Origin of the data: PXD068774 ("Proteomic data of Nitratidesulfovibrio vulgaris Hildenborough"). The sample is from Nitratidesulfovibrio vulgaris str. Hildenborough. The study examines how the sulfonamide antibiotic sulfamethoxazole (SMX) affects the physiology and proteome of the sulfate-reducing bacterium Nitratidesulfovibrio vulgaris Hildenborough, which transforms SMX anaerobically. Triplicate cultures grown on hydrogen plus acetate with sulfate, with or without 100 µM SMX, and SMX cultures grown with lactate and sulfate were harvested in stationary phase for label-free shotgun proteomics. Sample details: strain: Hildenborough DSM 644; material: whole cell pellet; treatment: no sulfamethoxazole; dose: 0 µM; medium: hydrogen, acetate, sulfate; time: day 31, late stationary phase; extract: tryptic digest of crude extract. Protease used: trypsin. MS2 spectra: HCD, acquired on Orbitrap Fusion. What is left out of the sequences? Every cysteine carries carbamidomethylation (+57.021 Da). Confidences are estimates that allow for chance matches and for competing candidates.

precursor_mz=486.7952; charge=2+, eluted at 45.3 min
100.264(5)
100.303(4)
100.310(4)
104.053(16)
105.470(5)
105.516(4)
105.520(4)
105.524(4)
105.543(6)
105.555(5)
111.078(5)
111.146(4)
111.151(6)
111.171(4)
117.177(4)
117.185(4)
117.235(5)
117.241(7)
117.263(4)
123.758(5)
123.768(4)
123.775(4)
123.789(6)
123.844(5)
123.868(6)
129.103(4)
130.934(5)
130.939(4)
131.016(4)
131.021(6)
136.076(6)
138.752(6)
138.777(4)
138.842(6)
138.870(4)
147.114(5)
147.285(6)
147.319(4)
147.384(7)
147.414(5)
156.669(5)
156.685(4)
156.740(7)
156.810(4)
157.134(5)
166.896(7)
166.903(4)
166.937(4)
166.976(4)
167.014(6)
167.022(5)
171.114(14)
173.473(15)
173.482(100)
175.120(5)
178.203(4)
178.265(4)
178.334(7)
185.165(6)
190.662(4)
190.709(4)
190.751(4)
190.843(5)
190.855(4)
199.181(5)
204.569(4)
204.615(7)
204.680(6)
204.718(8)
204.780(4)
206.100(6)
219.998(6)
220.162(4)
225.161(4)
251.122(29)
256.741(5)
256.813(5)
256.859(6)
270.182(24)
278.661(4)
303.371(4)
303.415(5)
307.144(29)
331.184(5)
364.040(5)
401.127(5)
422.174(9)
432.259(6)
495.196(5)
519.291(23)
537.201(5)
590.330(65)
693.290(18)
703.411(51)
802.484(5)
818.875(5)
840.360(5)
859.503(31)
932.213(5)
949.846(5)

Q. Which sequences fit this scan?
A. {"IGVIASGISR": 0.99}

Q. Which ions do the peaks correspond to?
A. b2 at 171.114 | y1 at 175.120 | b3 at 270.182 | y4 at 432.259 | y5 at 519.291 | y6 at 590.330 | y7 at 703.411 | y8 at 802.484 | y9 at 859.503

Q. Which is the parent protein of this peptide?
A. Indolepyruvate oxidoreductase subunit IorA (DVU_1951, Q72AP1), residues 243 to 252.

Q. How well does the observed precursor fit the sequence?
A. Taking 486.7955 as the calculated m/z, the error equals -0.5 ppm.